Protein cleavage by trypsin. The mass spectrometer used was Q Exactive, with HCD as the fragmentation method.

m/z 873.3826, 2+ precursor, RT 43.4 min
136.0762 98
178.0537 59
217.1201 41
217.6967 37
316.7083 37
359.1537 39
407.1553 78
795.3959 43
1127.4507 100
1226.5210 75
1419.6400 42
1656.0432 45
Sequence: YQDIVFSDEEGSGSGR
Confidence: 60%
Could also be: anything else - 40%
Neutral mass: 1744.751 Da
Matched peaks:
- 1127.45: y11
- 136.08: Y immonium
- 407.16: b3
- 1226.52: b10